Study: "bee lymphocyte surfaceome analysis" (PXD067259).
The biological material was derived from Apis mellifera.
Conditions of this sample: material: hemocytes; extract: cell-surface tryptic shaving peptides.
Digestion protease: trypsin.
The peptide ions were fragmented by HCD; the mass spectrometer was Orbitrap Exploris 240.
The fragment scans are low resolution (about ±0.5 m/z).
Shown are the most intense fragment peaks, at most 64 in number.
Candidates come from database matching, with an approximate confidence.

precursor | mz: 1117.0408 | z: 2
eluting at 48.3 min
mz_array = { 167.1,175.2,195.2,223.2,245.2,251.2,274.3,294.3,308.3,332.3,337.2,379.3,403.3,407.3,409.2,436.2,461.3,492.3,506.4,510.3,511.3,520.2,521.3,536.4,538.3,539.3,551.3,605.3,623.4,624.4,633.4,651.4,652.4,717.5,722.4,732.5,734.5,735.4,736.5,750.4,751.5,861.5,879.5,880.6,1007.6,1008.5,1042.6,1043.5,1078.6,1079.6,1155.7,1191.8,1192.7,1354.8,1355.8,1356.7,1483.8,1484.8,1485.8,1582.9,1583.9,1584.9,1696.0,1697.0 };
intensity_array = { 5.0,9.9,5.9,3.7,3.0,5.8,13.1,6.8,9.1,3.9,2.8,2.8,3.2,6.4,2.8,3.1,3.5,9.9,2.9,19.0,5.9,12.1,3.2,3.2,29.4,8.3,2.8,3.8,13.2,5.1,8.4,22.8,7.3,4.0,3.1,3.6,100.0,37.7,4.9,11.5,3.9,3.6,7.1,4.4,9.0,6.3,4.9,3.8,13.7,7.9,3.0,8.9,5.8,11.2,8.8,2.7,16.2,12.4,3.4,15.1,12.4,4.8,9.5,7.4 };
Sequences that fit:
* EDVGHLVEYLAGTDPAYEVR, high
PTMs: none
Species: Apis mellifera
Order taken from the database: E1-D2, V3-H5, G12-D14, P15-Y17
Annotated peaks: 175.2: y1, 245.2: b2, 274.3: y2, 403.3: y3, 510.3: a5, 520.2: b5-H2O, 538.3: b5, 539.3: b5 iso1, 623.4: a6, 633.4: b6-H2O, 651.4: b6, 652.4: b6 iso1, 717.5: y6-NH3, 722.4: a7, 732.5: b7-H2O, 734.5: y6, 735.4: y6 iso1, 750.4: b7, 751.5: b7 iso1, 861.5: b8-H2O, 879.5: b8, 880.6: b8 iso1, 1007.6: y9, 1008.5: y9 iso1, 1042.6: b9, 1043.5: b9 iso1, 1078.6: y10, 1079.6: y10 iso1, 1155.7: b10, 1191.8: y11, 1192.7: y11 iso1, 1354.8: y12, 1355.8: y12 iso1, 1483.8: y13, 1484.8: y13 iso1, 1582.9: y14, 1583.9: y14 iso1, 1696.0: y15, 1697.0: y15 iso1